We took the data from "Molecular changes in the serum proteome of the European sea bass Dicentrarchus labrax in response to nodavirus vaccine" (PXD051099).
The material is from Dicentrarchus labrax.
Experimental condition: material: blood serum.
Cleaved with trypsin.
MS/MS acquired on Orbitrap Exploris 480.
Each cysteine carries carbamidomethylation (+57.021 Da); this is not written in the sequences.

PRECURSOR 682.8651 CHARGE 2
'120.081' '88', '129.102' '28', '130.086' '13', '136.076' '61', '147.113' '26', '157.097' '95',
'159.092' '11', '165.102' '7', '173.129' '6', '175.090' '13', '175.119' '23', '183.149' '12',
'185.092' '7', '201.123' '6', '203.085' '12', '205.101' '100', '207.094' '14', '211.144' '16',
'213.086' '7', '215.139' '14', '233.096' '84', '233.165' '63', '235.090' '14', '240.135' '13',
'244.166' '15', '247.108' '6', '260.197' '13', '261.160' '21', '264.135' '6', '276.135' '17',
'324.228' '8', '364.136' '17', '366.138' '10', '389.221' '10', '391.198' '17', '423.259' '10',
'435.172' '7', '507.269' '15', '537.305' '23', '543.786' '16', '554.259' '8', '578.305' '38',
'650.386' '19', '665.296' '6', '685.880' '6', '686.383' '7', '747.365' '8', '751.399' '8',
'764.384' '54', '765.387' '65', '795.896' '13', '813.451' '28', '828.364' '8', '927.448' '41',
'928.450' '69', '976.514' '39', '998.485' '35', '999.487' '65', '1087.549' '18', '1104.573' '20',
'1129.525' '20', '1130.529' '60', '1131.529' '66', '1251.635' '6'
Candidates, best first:
  LFQYYINYLK (confidence 0.99)
Modifications: none | Error: -1.4 ppm | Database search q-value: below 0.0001 | Protein: Vitellogenin domain-containing protein (apobb.1, A0A8C4GX89) | Residues: 2249-2258 | Protein's organism: Dicentrarchus labrax | Order not shown by the fragments: none
Ion assignments: y1+ = 147.113, y2+ = 260.197, y3+ = 423.259, y4+ = 537.305, y5+ = 650.386, y6+ = 813.451, y7+ = 976.514, y8+ = 1104.573, y9+ = 1251.635, b2+ = 261.160, b3+ = 389.221, y1-H2O+ = 129.102, y1-NH3+ = 130.086, y8-NH3+ = 1087.549, a2+ = 233.165, int YIN = 391.198, int YYIN = 554.259, immonium F = 120.081, immonium Y = 136.076
Looks chimeric with: TMMAYWANFAR [z=2] - y1+ = 175.119, b2+ = 233.096, b3+ = 364.136, b4+ = 435.172, y4+ = 507.269, y5+ = 578.305, y6+ = 764.384, y7+ = 927.448, y8+ = 998.485, y9+ = 1129.525